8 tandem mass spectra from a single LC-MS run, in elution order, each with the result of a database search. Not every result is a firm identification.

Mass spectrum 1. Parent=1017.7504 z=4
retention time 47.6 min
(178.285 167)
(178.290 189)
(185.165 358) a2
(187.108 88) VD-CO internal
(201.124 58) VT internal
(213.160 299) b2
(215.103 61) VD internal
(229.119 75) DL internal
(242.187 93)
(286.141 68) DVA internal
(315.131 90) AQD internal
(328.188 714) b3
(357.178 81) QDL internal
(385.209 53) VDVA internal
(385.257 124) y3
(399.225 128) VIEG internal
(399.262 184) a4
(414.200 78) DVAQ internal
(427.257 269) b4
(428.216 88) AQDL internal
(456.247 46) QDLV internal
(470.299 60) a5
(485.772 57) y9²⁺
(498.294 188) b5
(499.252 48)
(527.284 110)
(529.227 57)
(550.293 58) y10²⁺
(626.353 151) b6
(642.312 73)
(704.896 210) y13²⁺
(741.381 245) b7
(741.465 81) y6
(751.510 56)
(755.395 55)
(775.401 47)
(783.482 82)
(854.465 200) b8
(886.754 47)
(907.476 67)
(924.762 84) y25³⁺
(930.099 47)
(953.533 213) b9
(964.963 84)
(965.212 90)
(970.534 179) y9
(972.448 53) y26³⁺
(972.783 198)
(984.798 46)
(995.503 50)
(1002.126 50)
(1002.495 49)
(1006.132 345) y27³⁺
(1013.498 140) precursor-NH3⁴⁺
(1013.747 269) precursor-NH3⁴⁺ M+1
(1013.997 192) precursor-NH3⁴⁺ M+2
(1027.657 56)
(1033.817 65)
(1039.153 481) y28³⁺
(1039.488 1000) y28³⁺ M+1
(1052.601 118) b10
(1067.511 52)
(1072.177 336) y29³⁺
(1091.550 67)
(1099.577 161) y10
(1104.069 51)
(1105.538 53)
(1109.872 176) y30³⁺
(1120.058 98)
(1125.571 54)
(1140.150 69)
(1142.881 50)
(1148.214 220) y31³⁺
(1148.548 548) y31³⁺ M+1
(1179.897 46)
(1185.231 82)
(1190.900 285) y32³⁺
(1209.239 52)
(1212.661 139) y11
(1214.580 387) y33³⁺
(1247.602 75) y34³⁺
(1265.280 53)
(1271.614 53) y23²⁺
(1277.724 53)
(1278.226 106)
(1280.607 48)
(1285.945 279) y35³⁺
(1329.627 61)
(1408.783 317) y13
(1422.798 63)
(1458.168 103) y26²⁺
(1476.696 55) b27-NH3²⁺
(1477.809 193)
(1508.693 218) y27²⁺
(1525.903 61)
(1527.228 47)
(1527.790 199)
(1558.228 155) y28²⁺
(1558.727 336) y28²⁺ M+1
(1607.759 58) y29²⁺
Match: LVDVAQDLVVTE[Methyl]DDC[Carbamidomethyl]GTHEGIMM[Oxidation]TPVIEGGDVKEPLR
Est. probability: 30%
Not ruled out: LVDVAQDLVVTE[Methyl]DDC[Carbamidomethyl]GTHEGIM[Oxidation]MTPVIEGGDVKEPLR [30%]; LVDVAQDLVVTEDD[Methyl]C[Carbamidomethyl]GTHEGIM[Oxidation]MTPVIEGGDVKEPLR [10%]; LVDVAQDLVVTED[Methyl]DC[Carbamidomethyl]GTHEGIM[Oxidation]MTPVIEGGDVKEPLR [10%]; another sequence or form [20%]
The site of the modification is ambiguous.
Precursor neutral mass: 4066.972 Da

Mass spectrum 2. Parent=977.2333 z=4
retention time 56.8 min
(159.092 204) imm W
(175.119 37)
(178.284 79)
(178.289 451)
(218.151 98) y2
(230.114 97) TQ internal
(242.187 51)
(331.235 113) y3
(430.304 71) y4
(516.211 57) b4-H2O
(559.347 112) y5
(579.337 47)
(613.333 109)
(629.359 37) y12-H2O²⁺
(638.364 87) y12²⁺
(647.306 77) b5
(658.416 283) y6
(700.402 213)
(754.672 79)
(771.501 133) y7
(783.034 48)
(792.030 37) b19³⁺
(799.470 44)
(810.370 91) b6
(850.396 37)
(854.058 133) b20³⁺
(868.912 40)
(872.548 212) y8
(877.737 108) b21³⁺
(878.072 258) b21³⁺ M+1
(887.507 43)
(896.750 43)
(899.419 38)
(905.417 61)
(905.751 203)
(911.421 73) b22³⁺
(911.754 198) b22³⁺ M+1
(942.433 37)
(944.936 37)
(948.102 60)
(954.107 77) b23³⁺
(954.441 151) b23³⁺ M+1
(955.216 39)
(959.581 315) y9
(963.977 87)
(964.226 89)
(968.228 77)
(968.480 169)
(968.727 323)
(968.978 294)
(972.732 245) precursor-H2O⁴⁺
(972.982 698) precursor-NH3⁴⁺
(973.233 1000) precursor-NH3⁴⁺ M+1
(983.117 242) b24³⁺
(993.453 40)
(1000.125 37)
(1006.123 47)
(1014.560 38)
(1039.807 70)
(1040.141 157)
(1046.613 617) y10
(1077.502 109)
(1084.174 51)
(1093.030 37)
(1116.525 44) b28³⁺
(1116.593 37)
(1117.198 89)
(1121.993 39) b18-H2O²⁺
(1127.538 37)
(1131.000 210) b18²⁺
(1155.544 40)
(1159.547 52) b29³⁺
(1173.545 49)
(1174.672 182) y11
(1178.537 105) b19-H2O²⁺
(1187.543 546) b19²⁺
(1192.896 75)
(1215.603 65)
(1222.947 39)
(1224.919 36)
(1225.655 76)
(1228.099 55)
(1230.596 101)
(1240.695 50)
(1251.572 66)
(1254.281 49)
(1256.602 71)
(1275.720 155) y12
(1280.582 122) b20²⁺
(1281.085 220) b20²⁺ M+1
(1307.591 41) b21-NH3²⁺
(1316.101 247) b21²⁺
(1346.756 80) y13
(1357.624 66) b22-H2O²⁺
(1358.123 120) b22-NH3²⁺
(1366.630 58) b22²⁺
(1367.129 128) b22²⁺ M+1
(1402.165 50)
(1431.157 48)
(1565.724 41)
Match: EFEQIYPKPGW[Dioxidation]VEHDPM[Oxidation]EIWATQSSTLVEVLAK
Est. probability: 50%
Not ruled out: EFEQIYPKP[Oxidation]GW[Dioxidation]VEHDPMEIWATQSSTLVEVLAK [25%]; another sequence or form [25%]
The site of the modification is ambiguous.
Precursor neutral mass: 3904.904 Da

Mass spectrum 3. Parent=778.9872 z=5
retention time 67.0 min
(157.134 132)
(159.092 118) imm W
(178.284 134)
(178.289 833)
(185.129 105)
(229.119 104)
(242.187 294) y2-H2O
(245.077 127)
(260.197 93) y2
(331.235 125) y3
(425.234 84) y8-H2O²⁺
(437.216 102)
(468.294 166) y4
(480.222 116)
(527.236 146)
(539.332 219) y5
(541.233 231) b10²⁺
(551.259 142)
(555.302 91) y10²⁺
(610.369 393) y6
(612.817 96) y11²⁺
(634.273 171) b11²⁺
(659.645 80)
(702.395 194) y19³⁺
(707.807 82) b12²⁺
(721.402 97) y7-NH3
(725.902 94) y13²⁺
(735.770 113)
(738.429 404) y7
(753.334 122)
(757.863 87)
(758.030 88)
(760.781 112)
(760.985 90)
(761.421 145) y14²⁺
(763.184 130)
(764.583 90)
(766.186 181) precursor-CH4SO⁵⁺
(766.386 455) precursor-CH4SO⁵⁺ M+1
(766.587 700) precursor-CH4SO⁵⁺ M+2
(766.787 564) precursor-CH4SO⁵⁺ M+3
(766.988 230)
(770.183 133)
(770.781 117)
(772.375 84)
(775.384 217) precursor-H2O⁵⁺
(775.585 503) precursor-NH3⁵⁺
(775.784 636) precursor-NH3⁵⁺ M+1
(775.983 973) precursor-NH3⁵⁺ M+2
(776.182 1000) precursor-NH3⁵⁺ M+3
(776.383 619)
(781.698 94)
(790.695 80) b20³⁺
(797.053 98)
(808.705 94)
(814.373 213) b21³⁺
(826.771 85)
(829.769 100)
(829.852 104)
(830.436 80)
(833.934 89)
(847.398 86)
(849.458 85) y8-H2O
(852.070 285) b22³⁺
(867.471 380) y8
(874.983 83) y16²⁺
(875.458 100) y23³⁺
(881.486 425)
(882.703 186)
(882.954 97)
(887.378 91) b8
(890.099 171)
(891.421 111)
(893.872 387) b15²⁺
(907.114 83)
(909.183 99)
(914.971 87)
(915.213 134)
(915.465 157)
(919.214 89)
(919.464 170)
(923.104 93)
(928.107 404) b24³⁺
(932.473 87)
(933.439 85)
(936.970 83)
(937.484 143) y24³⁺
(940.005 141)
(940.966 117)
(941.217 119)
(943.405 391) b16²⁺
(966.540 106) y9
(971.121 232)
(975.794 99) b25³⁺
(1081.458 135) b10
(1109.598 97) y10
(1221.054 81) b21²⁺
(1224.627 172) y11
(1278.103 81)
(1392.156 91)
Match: MSM[Oxidation]GHEVVGHWFNEEVKENLALLDE[Methyl]VEQAAHALK
Est. probability: 50%
Not ruled out: M[Oxidation]SMGHEVVGHWFNEEVKENLALLDE[Methyl]VEQAAHALK [35%]; another sequence or form [15%]
The site of the modification is ambiguous.
Precursor neutral mass: 3889.900 Da

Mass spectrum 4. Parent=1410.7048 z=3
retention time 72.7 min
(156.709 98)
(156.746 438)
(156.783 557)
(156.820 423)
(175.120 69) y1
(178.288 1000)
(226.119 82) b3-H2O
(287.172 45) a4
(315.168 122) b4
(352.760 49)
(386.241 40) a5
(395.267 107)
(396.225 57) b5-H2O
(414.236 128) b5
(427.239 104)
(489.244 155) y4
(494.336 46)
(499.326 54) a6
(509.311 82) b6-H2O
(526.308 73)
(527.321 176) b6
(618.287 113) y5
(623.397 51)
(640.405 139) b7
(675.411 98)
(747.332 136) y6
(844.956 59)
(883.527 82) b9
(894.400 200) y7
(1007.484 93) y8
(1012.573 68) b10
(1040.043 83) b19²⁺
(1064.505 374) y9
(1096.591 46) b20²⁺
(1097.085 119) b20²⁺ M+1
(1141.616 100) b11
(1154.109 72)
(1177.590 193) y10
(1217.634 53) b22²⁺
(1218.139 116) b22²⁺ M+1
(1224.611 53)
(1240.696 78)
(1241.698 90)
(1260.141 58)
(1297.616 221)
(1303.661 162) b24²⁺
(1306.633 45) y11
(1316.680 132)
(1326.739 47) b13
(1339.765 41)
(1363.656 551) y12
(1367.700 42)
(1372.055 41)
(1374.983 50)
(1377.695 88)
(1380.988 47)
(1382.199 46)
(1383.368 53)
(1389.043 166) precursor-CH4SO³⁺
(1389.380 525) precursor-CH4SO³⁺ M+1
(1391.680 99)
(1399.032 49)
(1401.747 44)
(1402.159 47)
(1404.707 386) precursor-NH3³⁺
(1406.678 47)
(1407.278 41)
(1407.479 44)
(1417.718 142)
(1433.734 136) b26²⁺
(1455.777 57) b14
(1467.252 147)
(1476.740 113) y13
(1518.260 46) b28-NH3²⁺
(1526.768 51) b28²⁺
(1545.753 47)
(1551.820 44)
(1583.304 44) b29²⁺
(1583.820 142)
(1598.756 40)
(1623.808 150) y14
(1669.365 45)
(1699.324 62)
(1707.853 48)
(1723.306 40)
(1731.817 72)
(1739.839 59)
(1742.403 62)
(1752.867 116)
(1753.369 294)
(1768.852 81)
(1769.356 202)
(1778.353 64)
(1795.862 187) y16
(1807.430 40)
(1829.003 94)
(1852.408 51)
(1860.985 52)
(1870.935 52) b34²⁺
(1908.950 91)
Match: GSVAVLIKDEEGKEM[Oxidation]ILSYLNQGDFIGELGLFEEGQER as its M+1 isotope
Est. probability: 45%
Not ruled out: GSVAVLIKDEEGKEM[Oxidation]ILSYLN[Deamidated]QGDFIGELGLFEEGQER [35%]; GSVAVLIKDEEGKEM[Oxidation]ILSYLNQ[Deamidated]GDFIGELGLFEEGQER [10%]; another sequence or form [10%]
Precursor neutral mass: 4229.093 Da (M+1 peak)

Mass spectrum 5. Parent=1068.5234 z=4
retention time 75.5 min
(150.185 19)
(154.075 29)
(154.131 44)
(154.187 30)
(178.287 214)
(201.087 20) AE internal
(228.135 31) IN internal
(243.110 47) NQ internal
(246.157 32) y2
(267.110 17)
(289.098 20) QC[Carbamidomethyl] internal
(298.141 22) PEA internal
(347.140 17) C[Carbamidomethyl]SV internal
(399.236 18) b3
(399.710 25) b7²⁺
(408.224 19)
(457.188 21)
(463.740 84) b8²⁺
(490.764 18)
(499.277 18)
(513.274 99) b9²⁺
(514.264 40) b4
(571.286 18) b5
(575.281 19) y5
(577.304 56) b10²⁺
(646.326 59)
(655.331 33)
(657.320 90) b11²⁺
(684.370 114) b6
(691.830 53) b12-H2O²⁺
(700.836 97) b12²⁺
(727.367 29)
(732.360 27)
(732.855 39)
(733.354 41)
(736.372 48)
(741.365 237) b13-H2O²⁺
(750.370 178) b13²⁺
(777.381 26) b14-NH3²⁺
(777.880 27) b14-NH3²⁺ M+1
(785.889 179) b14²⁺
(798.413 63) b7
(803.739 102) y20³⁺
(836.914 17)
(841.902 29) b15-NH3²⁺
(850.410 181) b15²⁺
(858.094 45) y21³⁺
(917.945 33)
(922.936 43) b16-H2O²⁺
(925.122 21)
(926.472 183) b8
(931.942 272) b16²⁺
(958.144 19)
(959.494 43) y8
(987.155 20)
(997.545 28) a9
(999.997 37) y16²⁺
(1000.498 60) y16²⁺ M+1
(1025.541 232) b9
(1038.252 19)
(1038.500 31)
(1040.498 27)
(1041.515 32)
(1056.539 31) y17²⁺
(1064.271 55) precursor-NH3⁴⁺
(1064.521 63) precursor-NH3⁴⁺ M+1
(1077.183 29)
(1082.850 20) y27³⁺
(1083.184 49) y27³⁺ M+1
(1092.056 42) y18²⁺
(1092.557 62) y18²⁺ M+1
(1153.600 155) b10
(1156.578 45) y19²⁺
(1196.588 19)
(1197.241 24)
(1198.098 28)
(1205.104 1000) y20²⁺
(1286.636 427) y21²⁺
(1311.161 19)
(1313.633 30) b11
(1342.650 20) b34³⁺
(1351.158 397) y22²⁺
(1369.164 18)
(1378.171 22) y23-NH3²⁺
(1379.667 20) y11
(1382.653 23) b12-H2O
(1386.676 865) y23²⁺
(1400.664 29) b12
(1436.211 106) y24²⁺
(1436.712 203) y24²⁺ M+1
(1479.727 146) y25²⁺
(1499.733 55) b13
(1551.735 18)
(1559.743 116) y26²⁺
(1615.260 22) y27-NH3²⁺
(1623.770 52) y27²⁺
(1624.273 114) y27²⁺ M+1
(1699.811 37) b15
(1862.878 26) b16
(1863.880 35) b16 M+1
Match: RIEDGINQVQC[Carbamidomethyl]SVAEYPEAITYLLEQYD[Methyl]RVEAEEAR
Est. probability: 45%
Not ruled out: RIEDGINQVQC[Carbamidomethyl]SVAEYPEAITYLLE[Methyl]QYDRVEAEEAR [25%]; RIEDGINQVQC[Carbamidomethyl]SVAEYPEAITYLLEQYDRVE[Methyl]AEEAR [5%]; another sequence or form [25%]
The site of the modification is ambiguous.
Precursor neutral mass: 4270.064 Da

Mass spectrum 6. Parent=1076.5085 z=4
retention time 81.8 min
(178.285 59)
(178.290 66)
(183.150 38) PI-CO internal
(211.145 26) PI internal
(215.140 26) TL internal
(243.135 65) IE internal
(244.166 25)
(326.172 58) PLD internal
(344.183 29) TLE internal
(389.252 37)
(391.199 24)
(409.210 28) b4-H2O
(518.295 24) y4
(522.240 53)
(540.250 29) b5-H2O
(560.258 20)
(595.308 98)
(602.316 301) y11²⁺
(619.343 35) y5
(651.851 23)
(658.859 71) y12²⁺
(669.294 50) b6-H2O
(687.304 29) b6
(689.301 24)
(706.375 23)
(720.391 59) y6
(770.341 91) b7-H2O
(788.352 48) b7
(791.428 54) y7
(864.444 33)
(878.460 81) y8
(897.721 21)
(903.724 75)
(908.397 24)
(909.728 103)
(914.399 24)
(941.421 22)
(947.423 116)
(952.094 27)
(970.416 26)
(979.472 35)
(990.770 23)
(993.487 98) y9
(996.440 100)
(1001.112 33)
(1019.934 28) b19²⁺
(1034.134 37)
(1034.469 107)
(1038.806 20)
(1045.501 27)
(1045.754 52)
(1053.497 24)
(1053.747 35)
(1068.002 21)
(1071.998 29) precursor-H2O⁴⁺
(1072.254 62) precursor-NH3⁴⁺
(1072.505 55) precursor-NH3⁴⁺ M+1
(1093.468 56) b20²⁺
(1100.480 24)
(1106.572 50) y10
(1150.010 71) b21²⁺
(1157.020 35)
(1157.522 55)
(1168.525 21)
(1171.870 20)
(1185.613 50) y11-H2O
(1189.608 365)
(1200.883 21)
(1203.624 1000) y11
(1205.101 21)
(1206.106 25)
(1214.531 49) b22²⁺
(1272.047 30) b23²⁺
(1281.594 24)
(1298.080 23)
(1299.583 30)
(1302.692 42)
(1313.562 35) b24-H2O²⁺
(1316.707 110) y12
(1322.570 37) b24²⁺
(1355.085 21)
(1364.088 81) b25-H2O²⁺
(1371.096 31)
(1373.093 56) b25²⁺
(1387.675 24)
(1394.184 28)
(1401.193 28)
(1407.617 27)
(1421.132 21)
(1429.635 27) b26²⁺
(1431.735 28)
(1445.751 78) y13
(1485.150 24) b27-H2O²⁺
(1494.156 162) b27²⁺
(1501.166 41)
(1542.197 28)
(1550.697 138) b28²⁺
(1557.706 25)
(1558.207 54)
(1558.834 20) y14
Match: EPISMETPIGDDEDSHLGDFIEDTTLELPLDSATTE[Methyl]SLR
Est. probability: 50%
Not ruled out: EPISMETPIGDDEDSHLGDFIEDTTLELPLDSATTESLR[Methyl] [35%]
The site of the modification is ambiguous.
Precursor neutral mass: 4302.005 Da

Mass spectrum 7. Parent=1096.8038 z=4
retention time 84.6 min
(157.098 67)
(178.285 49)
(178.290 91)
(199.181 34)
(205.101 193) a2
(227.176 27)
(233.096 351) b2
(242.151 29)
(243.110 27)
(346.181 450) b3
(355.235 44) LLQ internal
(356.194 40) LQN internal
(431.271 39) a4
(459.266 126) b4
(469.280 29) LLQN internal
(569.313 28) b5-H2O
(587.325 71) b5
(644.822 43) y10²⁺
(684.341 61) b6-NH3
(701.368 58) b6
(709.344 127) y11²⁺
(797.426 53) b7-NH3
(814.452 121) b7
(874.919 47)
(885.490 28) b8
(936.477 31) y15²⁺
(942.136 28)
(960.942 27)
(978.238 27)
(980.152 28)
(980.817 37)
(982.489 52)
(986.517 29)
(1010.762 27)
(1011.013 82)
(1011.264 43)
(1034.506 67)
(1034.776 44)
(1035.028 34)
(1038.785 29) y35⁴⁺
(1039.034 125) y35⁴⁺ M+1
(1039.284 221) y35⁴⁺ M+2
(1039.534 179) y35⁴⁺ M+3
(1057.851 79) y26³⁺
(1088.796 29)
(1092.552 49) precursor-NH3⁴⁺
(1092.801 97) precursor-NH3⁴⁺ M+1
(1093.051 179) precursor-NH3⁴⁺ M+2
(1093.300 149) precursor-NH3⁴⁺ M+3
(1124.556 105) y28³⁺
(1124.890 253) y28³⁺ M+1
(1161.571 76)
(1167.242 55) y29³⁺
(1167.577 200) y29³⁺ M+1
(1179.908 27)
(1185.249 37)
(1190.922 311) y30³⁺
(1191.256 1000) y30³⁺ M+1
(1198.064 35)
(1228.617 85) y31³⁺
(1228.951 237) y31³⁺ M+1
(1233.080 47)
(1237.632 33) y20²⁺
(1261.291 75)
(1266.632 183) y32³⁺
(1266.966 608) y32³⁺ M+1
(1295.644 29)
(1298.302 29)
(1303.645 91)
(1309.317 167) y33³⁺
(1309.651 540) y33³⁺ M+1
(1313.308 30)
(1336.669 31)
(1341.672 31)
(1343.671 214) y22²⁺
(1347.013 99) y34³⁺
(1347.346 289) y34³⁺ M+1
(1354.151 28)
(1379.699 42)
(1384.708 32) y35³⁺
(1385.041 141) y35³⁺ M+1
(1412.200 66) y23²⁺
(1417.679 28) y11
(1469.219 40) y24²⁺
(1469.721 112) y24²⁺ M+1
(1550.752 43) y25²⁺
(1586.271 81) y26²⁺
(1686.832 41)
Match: TMLLQNIAQSIAYNHPDC[Carbamidomethyl]VLMVLLIDERPEEVTE[Methyl]MQR
Est. probability: 10%
Not ruled out: TMLLQNIAQSIAYNHPDC[Carbamidomethyl]VLMVLLIDERPE[Methyl]EVTEMQR [10%]; TMLLQNIAQSIAYNHPDC[Carbamidomethyl]VLMVLLIDERPEE[Methyl]VTEMQR [10%]; TMLLQNIAQSIAYNHPDC[Carbamidomethyl]VLMVLLIDER[Methyl]PEEVTEMQR [5%]; another sequence or form [65%]
The site of the modification is ambiguous.
Precursor neutral mass: 4383.186 Da

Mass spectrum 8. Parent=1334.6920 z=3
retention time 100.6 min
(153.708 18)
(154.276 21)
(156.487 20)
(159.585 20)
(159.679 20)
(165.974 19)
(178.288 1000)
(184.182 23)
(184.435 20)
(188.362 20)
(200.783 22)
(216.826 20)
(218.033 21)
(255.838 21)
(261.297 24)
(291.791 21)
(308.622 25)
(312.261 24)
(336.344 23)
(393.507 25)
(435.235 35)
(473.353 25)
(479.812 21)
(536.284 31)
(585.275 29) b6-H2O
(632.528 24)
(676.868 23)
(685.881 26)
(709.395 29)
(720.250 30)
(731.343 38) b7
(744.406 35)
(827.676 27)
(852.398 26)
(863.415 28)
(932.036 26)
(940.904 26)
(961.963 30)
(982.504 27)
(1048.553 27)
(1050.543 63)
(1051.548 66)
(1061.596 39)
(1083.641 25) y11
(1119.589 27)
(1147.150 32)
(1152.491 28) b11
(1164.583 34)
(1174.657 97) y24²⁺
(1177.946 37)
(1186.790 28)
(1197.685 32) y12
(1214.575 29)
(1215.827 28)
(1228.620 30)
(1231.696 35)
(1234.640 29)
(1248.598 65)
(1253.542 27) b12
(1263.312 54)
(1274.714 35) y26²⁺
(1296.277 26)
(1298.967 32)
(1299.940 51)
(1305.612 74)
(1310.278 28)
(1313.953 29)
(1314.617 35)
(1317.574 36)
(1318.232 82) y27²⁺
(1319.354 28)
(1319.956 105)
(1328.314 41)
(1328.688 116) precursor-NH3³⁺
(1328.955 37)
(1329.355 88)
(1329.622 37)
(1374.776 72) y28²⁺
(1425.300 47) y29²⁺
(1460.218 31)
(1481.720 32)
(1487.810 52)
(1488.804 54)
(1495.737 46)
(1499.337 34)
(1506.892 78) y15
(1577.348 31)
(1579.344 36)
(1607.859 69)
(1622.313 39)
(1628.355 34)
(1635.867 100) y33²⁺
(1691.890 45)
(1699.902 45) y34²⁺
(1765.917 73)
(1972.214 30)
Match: LTAGEMQGGC[Carbamidomethyl]FTISSIGGLGTTHFAPIVNAPEVAILGVSK as its M+1 isotope
Est. probability: 90%
Not ruled out: none
Precursor neutral mass: 4001.054 Da (M+1 peak)

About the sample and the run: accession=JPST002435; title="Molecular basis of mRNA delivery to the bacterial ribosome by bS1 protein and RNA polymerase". Material from Escherichia coli was analysed. The enzyme used for digestion was trypsin. Note that the data were acquired on Orbitrap Fusion Lumos with HCD fragmentation.